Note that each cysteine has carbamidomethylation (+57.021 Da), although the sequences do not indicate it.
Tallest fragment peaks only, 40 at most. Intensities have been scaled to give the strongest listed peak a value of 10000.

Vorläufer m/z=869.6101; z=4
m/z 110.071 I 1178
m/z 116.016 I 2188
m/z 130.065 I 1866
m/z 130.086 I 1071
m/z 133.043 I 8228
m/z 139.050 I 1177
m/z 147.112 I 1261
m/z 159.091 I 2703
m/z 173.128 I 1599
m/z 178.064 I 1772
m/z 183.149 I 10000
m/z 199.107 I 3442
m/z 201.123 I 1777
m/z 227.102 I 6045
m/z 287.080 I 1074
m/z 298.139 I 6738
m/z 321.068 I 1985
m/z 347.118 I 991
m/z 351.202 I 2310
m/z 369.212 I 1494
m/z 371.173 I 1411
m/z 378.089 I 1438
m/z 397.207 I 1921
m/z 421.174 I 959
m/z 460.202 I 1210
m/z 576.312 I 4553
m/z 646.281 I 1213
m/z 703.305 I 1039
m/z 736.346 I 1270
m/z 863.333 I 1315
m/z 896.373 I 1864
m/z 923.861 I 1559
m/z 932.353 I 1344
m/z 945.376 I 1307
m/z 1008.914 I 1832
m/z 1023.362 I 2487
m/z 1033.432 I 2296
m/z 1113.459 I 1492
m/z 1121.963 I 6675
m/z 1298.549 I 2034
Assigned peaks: 110.071: imm H | 130.086: y1-NH3 | 133.043: imm C(cam) | 147.112: y1 | 159.091: imm W | 173.128: a2 | 199.107: internal-PE-CO | 201.123: b2 | 227.102: internal-PE | 298.139: internal-PEA | 321.068: internal-CC | 347.118: internal-SSGD | 351.202: y3 | 371.173: internal-CPI | 378.089: internal-GCC | 397.207: internal-PEAV | 460.202: b5 | 576.312: y5 | 646.281: b6 | 703.305: b7 | 736.346: y6 | 863.333: b8 | 896.373: y7 | 923.861: y14^2 | 1008.914: y16^2 | 1023.362: b9 | 1033.432: y8 | 1113.459: y18-NH3^2 | 1121.963: y18^2 | 1298.549: y10
Rank 1: LSSGDWGCCPIPEAVCCLDHQHCCPQGFK, 99%
Monoisotopic mass: 3474.4131 Da | Precursor mass error: -0.5 ppm | Bonds covered: 16 of 28 | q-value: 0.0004 | Protein match: Granulin precursor (Grn, A0ABK0M0I1) | Organism: Rattus norvegicus

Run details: The biological source of the sample is Rattus norvegicus. Conditions of this sample: method: nanoLC-MS/MS, data-dependent acquisition, label-free. Proteins were cut into peptides with trypsin.